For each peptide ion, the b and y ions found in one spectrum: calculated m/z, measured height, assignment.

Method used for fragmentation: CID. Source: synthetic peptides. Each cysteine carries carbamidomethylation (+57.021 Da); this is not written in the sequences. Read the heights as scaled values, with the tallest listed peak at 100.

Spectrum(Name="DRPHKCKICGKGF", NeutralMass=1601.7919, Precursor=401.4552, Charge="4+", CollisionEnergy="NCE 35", m_z=np.array([323.8264,366.5247,412.2110,506.2470,549.2833,460.9044,253.6271,317.6746,345.8554,461.7374,568.2548,444.5619,496.5956,272.1353,166.0863,341.1731,518.2795,408.2242,681.3389,223.1077,634.3420,351.2027,308.1607,284.6310,369.1881,598.2948,617.8128,418.2061,626.8055,969.4645,405.2206,270.4828,809.4338,169.4205,794.3726,176.1050,185.0977,212.1188,666.3392,265.4624]), RelativeIntensity=np.array([100,78,54,53,52,50,39,39,39,26,18,16,12,10,10,9,9,8,6,6,5,4,4,4,3,3,3,2,2,2,1,1,1,1,1,1,1,1,1,1]), assignment=["y(8)+++","y(9)+++","y(10)+++","b(4)","y(9)++","b(11)+++","b(4)++","b(5)++","b(8)+++","b(7)++","y(5)","y(11)+++","y(12)+++","b(2)","y(1)","y(6)++","b(8)++","y(4)","y(6)","y(2)","b(5)","y(3)","b(7)+++","y(5)++","b(3)","b(9)++","y(10)++","b(10)+++","b(10)++","y(8)","y(7)++","y(7)+++","y(7)","b(4)+++","b(6)","y(3)++","b(3)++","b(5)+++","y(11)++","b(6)+++"])

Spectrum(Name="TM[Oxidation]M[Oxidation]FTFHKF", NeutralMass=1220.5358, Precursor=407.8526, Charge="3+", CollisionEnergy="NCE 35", m_z=np.array([487.2336,166.0863,560.7513,396.1258,528.7357,431.2401,578.3085,294.1812,216.1237,249.0903,289.6579,543.1942,413.7159,340.1818,644.2418,679.3562,464.6882,826.4246,791.3102,928.3692]), RelativeIntensity=np.array([100,65,54,38,25,18,16,12,11,11,8,8,7,6,5,3,2,2,1,1]), assignment=["y(7)++","y(1)","y(8)++","b(3)","b(8)++","y(3)","y(4)","y(2)","y(3)++","b(2)","y(4)++","b(4)","y(6)++","y(5)++","b(5)","y(5)","b(7)++","y(6)","b(6)","b(7)"])

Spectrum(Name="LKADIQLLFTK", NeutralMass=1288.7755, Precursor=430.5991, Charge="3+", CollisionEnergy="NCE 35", m_z=np.array([621.3970,335.2001,508.3130,395.2289,391.7422,669.3930,541.3344,448.2842,311.2021,375.2314,254.6601,782.4771,242.1863,588.8530,248.1605,524.8055,313.2234,749.4556,271.1708,572.3422,521.8184,214.6288,147.1128,895.5612,198.1181,489.2870,862.5397,428.2504,1042.6295,157.1153]), RelativeIntensity=np.array([100,94,79,64,39,26,24,21,17,15,14,14,10,8,7,6,5,4,4,4,2,2,1,1,1,1,1,1,1,1]), assignment=["y(5)","b(6)++","y(4)","y(3)","b(7)++","b(6)","b(5)","b(8)++","y(5)++","y(6)++","y(4)++","b(7)","b(2)","y(10)++","y(2)","y(9)++","b(3)","y(6)","b(5)++","b(10)++","b(9)++","b(4)++","y(1)","b(8)","y(3)++","y(8)++","y(7)","b(4)","b(9)","b(3)++"])

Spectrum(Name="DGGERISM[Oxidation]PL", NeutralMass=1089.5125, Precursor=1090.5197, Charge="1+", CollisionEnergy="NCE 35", m_z=np.array([975.4928,862.3723,732.4073,515.2208,715.3369,959.4251,918.4713,628.3049,861.4499,576.3062,463.2221,376.1901,359.1198]), RelativeIntensity=np.array([100,6,6,3,3,2,2,2,1,1,1,1,1]), assignment=["y(9)","b(8)","y(6)","b(5)","b(7)","b(9)","y(8)","b(6)","y(7)","y(5)","y(4)","y(3)","b(4)"])

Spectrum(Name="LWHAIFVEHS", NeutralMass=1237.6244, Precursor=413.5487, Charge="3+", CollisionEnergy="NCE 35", m_z=np.array([618.2882,471.2198,563.2775,309.6477,311.1790,372.1514,384.7132,508.2667,621.3508,300.1707,236.1135,470.2378,768.4191,437.2296,567.2982,366.1898,243.1088,219.1184,434.2474,802.4094,254.6370,731.3723,401.7083,498.7687,996.5302,186.5793,867.4875,939.4683]), RelativeIntensity=np.array([100,74,64,56,46,31,31,30,30,11,10,9,8,8,8,7,7,6,4,3,3,2,1,1,1,1,1,1]), assignment=["y(5)","y(4)","y(9)++","y(5)++","b(5)++","y(3)","b(6)++","b(4)","b(5)","b(2)","y(4)++","y(8)++","b(6)","b(3)","b(9)++","y(6)++","y(2)","b(3)++","b(7)++","y(7)","b(4)++","y(6)","y(7)++","b(8)++","b(8)","y(3)++","b(7)","y(8)"])

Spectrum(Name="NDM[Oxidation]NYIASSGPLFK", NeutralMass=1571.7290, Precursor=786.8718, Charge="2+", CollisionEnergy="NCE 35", m_z=np.array([806.4407,735.4036,919.5247,654.2188,648.3715,767.3029,561.3395,672.3369,504.3181,838.3400,1082.5880,1196.6310,1426.6307,1012.4041,925.3720,294.1812,729.8503,491.1555,1279.5624,598.8192,377.1125,1069.4255,460.2660,1343.6664,407.2653,368.2054,1166.4783,1458.6934,230.0771]), RelativeIntensity=np.array([100,69,68,37,33,32,30,25,18,16,15,14,12,11,8,8,8,7,6,6,6,5,4,3,2,1,1,1,1]), assignment=["y(8)","y(7)","y(9)","b(5)","y(6)","b(6)","y(5)","y(12)++","y(4)","b(7)","y(10)","y(11)","b(13)","b(9)","b(8)","y(2)","y(13)++","b(4)","b(12)","y(11)++","b(3)","b(10)","y(9)++","y(12)","y(3)","y(7)++","b(11)","y(13)","b(2)"])

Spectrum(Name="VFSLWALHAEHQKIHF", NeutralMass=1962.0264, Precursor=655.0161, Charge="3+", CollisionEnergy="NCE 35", m_z=np.array([858.9521,758.8940,646.3328,815.4361,710.3621,932.4863,573.7938,665.8544,633.3395,899.4810,630.3358,247.1441,505.2643,544.3242,334.1761,577.8033,817.4607,303.1452,830.9515,809.4417,405.2245,774.4095,954.5196,513.2820,938.4843,1025.5568,672.3828,704.3766,416.2292,469.7458,447.2602,1154.5994,1009.5214,1146.5803,1291.6582,1259.6643,1419.7168,1330.7015]), RelativeIntensity=np.array([100,34,25,16,12,11,10,8,8,6,6,4,3,3,3,2,2,2,2,2,2,2,2,2,1,1,1,1,1,1,1,1,1,1,1,1,1,1]), assignment=["y(14)++","y(12)++","b(11)++","y(13)++","b(12)++","y(15)++","y(9)++","y(11)++","b(5)","b(15)++","y(10)++","b(2)","y(8)++","y(4)","b(3)","b(10)++","b(7)","y(2)","b(14)++","y(6)","y(6)++","b(13)++","b(8)","b(9)++","y(7)","b(9)","y(5)","b(6)","y(3)","y(7)++","b(4)","b(10)","y(8)","y(9)","b(11)","y(10)","b(12)","y(11)"])

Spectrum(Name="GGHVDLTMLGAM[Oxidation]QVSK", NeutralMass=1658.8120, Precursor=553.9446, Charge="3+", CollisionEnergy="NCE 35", m_z=np.array([736.3658,713.8445,462.7340,757.3605,811.3767,425.2286,491.2448,679.3444,234.1448,526.7633,608.3073,406.1920,680.3362,704.8624,461.2718,924.4608,600.2810,849.4499,664.3103,490.7488,340.1758,333.2133,304.6573,579.2885,981.4822,541.2726,466.2045,655.3282,980.4904,351.1775,252.1091,1052.5193,231.1396,176.0924,801.9025,290.1479,1081.5381,1199.5547]), RelativeIntensity=np.array([100,83,80,56,32,32,24,20,19,18,18,16,15,12,10,10,10,10,7,6,6,4,3,3,2,2,2,2,2,1,1,1,1,1,1,1,1,1]), assignment=["y(7)","b(14)++","b(9)++","b(15)++","b(8)","y(8)++","b(10)++","y(6)","y(2)","b(11)++","y(5)","b(8)++","b(7)","y(13)++","y(4)","b(9)","b(12)++","y(8)","b(13)++","y(9)++","y(6)++","y(3)","y(5)++","b(6)","b(10)","y(10)++","b(5)","y(12)++","y(9)","b(4)","b(3)","b(11)","y(4)++","b(4)++","y(15)++","b(6)++","y(10)","b(12)"])

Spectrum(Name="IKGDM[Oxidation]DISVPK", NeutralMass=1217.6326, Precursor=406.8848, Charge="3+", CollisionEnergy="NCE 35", m_z=np.array([430.2660,395.1942,676.2971,244.1656,553.2816,338.6522,489.2340,343.2340,658.3770,543.3501,272.1787,281.1387,242.1863,438.7102,561.2701,329.6921,215.6366,789.3811,488.2444,147.1128,414.2347,876.4131,207.6210,975.4816,460.7233,536.7708,299.2078,172.1206,805.4124,977.4608,150.1075]), RelativeIntensity=np.array([100,39,26,19,16,13,7,7,6,5,4,3,3,3,2,2,2,1,1,1,1,1,1,1,1,1,1,1,1,1,1]), assignment=["y(4)","b(7)++","b(6)","y(2)","y(10)++","b(6)++","y(9)++","y(3)","y(6)","y(5)","y(5)++","b(5)++","b(2)","b(8)++","b(5)","y(6)++","y(4)++","b(7)","b(9)++","y(1)","b(4)","b(8)","b(4)++","b(9)","y(8)++","b(10)++","b(3)","y(3)++","y(7)","y(9)","b(3)++"])

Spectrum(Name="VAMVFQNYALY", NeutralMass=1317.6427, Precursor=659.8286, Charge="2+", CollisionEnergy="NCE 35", m_z=np.array([1137.5762,1024.4921,918.4356,643.3086,295.1652,676.3487,771.3672,953.4550,548.2901,529.2657,401.2217,790.3916,1017.5040,302.1533,366.2024,1148.5444]), RelativeIntensity=np.array([100,67,20,17,17,15,12,11,11,9,9,7,6,5,4,1]), assignment=["b(10)","b(9)","y(7)","y(5)","y(2)","b(6)","y(6)","b(8)","b(5)","y(4)","b(4)","b(7)","y(8)","b(3)","y(3)","y(9)"])

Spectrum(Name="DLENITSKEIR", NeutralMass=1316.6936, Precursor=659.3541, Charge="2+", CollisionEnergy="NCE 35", m_z=np.array([733.4203,601.8406,545.2986,545.3406,480.7773,632.3726,960.5472,846.5043,472.2038,585.2878,288.2030,417.2456,1030.5051,1089.5898,358.1609,229.1183,1143.5892,423.7558,686.3356,367.2138,572.2982,773.3676,901.4625,515.7562,451.2349]), RelativeIntensity=np.array([100,56,44,44,36,34,21,21,20,19,13,13,12,8,7,6,6,4,3,3,3,2,1,1,1]), assignment=["y(6)","y(10)++","y(9)++","y(4)","y(8)++","y(5)","y(8)","y(7)","b(4)","b(5)","y(2)","y(3)","b(9)","y(9)","b(3)","b(2)","b(10)","y(7)++","b(6)","y(6)++","b(10)++","b(7)","b(8)","b(9)++","b(8)++"])

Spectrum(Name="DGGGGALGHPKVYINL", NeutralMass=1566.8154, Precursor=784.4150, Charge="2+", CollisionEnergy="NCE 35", m_z=np.array([846.5084,722.3217,718.8677,726.9016,1040.5887,661.8462,1322.6852,1209.6011,983.5673,1046.5377,947.4694,1153.6729,605.3042,528.2413,698.3908,415.1572,669.8801,522.2922,585.2627,749.4556,246.1448,641.3693,359.2289,523.7725,612.8586,492.2873,621.3607,577.3400,819.3744,410.1908,1224.7100,1281.7313,344.1201,520.7980,287.0986,1338.7528,230.0771,1395.7743,1436.7281,1452.7958]), RelativeIntensity=np.array([100,91,60,53,45,41,39,27,19,16,15,15,14,13,12,10,9,8,8,7,7,6,5,5,5,4,4,4,3,3,2,2,2,1,1,1,1,1,1,1]), assignment=["y(7)","b(9)","b(15)++","y(15)++","y(9)","b(14)++","b(14)","b(13)","y(8)","b(12)","b(11)","y(10)","b(13)++","b(7)","y(14)++","b(6)","y(13)++","y(4)","b(8)","y(6)","y(2)","y(12)++","y(3)","b(12)++","y(11)++","y(8)++","y(5)","y(10)++","b(10)","b(10)++","y(11)","y(12)","b(5)","y(9)++","b(4)","y(13)","b(3)","y(14)","b(15)","y(15)"])

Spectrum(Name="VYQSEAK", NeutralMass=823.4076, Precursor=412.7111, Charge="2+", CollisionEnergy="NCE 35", m_z=np.array([562.2831,263.1390,434.2245,725.3464,391.1976,218.1499,363.1768,607.2722,678.3093,347.1925,147.1128,478.2296,281.6452]), RelativeIntensity=np.array([100,31,18,16,8,6,4,3,1,1,1,1,1]), assignment=["y(5)","b(2)","y(4)","y(6)","b(3)","y(2)","y(6)++","b(5)","b(6)","y(3)","y(1)","b(4)","y(5)++"])